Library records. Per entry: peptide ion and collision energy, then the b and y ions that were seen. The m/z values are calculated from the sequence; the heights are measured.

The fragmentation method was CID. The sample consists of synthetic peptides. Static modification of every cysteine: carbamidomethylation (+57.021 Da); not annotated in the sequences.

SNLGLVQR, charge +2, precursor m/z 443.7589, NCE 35
175.1190 <65> <y1>; 202.0822 <432> <b2>; 258.1686 <1> <y4++>; 286.6794 <9> <y5++>; 303.1775 <221> <y2>; 315.1663 <320> <b3>; 343.2214 <85> <y6++>; 372.1878 <59> <b4>; 400.2429 <20> <y7++>; 402.2459 <593> <y3>
485.2718 <198> <b5>; 515.3300 <158> <y4>; 572.3515 <999> <y5>; 584.3402 <83> <b6>; 685.4355 <483> <y6>; 712.3988 <60> <b7>; 799.4785 <1> <y7>

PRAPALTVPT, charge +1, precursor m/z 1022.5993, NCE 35
316.1867 <3> <y3>; 325.1983 <157> <b3>; 417.2344 <2> <y4>; 422.2510 <62> <b4>; 493.2881 <147> <b5>; 530.3184 <19> <y5>; 601.3555 <18> <y6>; 606.3722 <137> <b6>; 698.4083 <30> <y7>; 707.4199 <245> <b7>
769.4454 <73> <y8>; 806.4883 <999> <b8>; 903.5411 <389> <b9>; 925.5466 <152> <y9>

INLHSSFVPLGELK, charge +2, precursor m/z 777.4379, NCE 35
228.1343 <34> <b2>; 260.1969 <69> <y2>; 341.2183 <29> <b3>; 378.2367 <1> <y7++>; 389.2395 <10> <y3>; 400.2085 <1> <b7++>; 446.2609 <75> <y4>; 449.7427 <2> <b8++>; 478.2773 <213> <b4>; 495.2870 <1> <y9++>
498.2691 <10> <b9++>; 559.3450 <35> <y5>; 565.3093 <176> <b5>; 583.3218 <13> <b11++>; 607.3324 <429> <y11++>; 647.8431 <44> <b12++>; 652.3413 <68> <b6>; 656.3978 <999> <y6>; 663.8745 <253> <y12++>; 704.3852 <29> <b13++>
720.8959 <125> <y13++>; 755.4662 <246> <y7>; 799.4097 <157> <b7>; 898.4781 <605> <b8>; 902.5346 <206> <y8>; 989.5666 <465> <y9>; 995.5309 <15> <b9>; 1076.5986 <905> <y10>; 1108.6150 <64> <b10>; 1165.6365 <21> <b11>
1213.6576 <212> <y11>; 1294.6790 <142> <b12>; 1326.7416 <24> <y12>; 1407.7631 <58> <b13>

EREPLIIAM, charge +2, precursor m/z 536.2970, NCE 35
150.0583 <1> <y1>; 221.0954 <193> <y2>; 286.1510 <6> <b2>; 313.1689 <8> <b5++>; 334.1795 <129> <y3>; 369.7109 <11> <b6++>; 415.1936 <15> <b3>; 426.2529 <246> <b7++>; 447.2636 <23> <y4>; 461.7715 <999> <b8++>
471.7757 <8> <y8++>; 512.2463 <10> <b4>; 560.3477 <1> <y5>; 625.3304 <30> <b5>; 657.4004 <15> <y6>; 738.4145 <292> <b6>; 786.4430 <5> <y7>; 851.4985 <431> <b7>; 922.5356 <180> <b8>; 942.5441 <1> <y8>

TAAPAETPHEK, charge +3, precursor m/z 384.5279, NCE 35
147.1128 <48> <y1>; 173.0921 <251> <b2>; 244.1292 <111> <b3>; 255.6372 <40> <y4++>; 276.1554 <19> <y2>; 306.1610 <561> <y5++>; 341.1819 <103> <b4>; 412.2191 <29> <b5>; 413.2143 <16> <y3>; 454.7273 <764> <y8++>
490.2458 <999> <y9++>; 503.2354 <68> <b10++>; 510.2671 <43> <y4>; 525.7643 <49> <y10++>; 541.2617 <50> <b6>; 611.3148 <14> <y5>; 642.3093 <2> <b7>; 740.3574 <12> <y6>; 811.3945 <5> <y7>; 876.4210 <2> <b9>
908.4472 <2> <y8>

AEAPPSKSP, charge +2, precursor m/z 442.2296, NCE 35
201.0870 <759> <b2>; 203.1026 <97> <y2>; 258.1448 <10> <y5++>; 272.1241 <480> <b3>; 306.6712 <125> <y6++>; 331.1976 <19> <y3>; 342.1898 <504> <y7++>; 369.1768 <52> <b4>; 384.6980 <225> <b8++>; 406.7111 <44> <y8++>
418.2296 <133> <y4>; 466.2296 <11> <b5>; 515.2824 <172> <y5>; 553.2617 <25> <b6>; 612.3351 <999> <y6>; 681.3566 <114> <b7>; 683.3723 <617> <y7>; 768.3887 <783> <b8>

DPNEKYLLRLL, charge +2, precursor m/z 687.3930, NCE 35
213.0870 <14> <b2>; 245.1860 <22> <y2>; 314.2312 <3> <y5++>; 327.1299 <31> <b3>; 374.1690 <3> <b6++>; 395.7629 <2> <y6++>; 401.2871 <254> <y3>; 456.1725 <176> <b4>; 459.8104 <62> <y7++>; 487.2531 <8> <b8++>
514.3712 <271> <y4>; 524.3317 <58> <y8++>; 581.3531 <324> <y9++>; 584.2675 <59> <b5>; 627.4552 <419> <y5>; 747.3308 <70> <b6>; 790.5186 <999> <y6>; 860.4149 <82> <b7>; 918.6135 <443> <y7>; 973.4989 <100> <b8>
1047.6561 <319> <y8>; 1129.6000 <16> <b9>; 1161.6990 <43> <y9>; 1242.6841 <2> <b10>; 1258.7518 <1> <y10>

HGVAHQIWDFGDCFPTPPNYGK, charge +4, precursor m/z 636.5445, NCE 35
183.1002 <2> <b4++>; 195.0876 <3> <b2>; 204.1343 <17> <y2>; 241.1239 <2> <y4++>; 294.1561 <8> <b3>; 310.4962 <6> <b8+++>; 315.6590 <47> <b6++>; 338.1767 <87> <y6++>; 365.1932 <12> <b4>; 367.1976 <15> <y3>
372.2010 <89> <b7++>; 397.8613 <3> <b10+++>; 416.8685 <18> <b11+++>; 437.2269 <501> <y8++>; 455.2108 <40> <b12+++>; 465.2407 <38> <b8++>; 481.2405 <11> <y4>; 502.2521 <69> <b5>; 508.5544 <130> <b13+++>; 510.7611 <66> <y9++>
522.7542 <71> <b9++>; 557.5771 <120> <b14+++>; 578.2933 <77> <y5>; 589.9280 <50> <b15+++>; 590.7764 <62> <y10++>; 596.2883 <99> <b10++>; 623.6106 <242> <b16+++>; 624.7991 <109> <b11++>; 630.3107 <38> <b6>; 675.3461 <244> <y6>
682.3126 <125> <b12++>; 726.3268 <23> <b19+++>; 726.9949 <22> <y18+++>; 743.3947 <21> <b7>; 750.3348 <12> <y13++>; 750.6740 <12> <y19+++>; 762.3279 <699> <b13++>; 776.3937 <77> <y7>; 780.6812 <84> <b20+++>; 783.6968 <16> <y20+++>
799.6884 <55> <b21+++>; 802.7039 <22> <y21+++>; 807.8483 <16> <y14++>; 835.8621 <999> <b14++>; 873.4465 <555> <y8>; 884.3884 <8> <b15++>; 929.4741 <8> <b8>; 934.9123 <49> <b16++>; 957.4300 <4> <y16++>; 983.4387 <4> <b17++>
1020.5149 <8> <y9>; 1021.4593 <6> <y17++>; 1044.5010 <11> <b9>; 1088.9866 <9> <b19++>; 1089.9888 <2> <y18++>; 1125.5073 <12> <y19++>; 1170.5182 <1> <b20++>; 1191.5695 <1> <b10>; 1203.5522 <1> <y21++>; 1363.6178 <1> <b12>
1670.7169 <1> <b14>

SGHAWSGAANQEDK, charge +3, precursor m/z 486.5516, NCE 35
145.0608 <8> <b2>; 147.1128 <26> <y1>; 177.0820 <1> <b4++>; 196.0948 <1> <y3++>; 260.1241 <13> <y4++>; 262.1397 <116> <y2>; 270.1217 <25> <b5++>; 282.1197 <18> <b3>; 313.6377 <41> <b6++>; 317.1456 <204> <y5++>
342.1484 <95> <b7++>; 352.6641 <554> <y6++>; 353.1568 <554> <b4>; 377.6670 <885> <b8++>; 388.1827 <192> <y7++>; 391.1823 <171> <y3>; 413.1855 <885> <b9++>; 416.6934 <173> <y8++>; 460.2094 <99> <y9++>; 470.2070 <161> <b10++>
519.2409 <244> <y4>; 534.2363 <173> <b11++>; 539.2361 <130> <b5>; 553.2491 <16> <y10++>; 588.7676 <14> <y11++>; 598.7576 <260> <b12++>; 626.2681 <144> <b6>; 633.2839 <999> <y5>; 656.2711 <524> <b13++>; 657.2971 <92> <y12++>
683.2896 <171> <b7>; 704.3210 <774> <y6>; 754.3267 <459> <b8>; 775.3581 <103> <y7>; 825.3638 <132> <b9>; 832.3795 <57> <y8>; 919.4116 <8> <y9>; 939.4067 <11> <b10>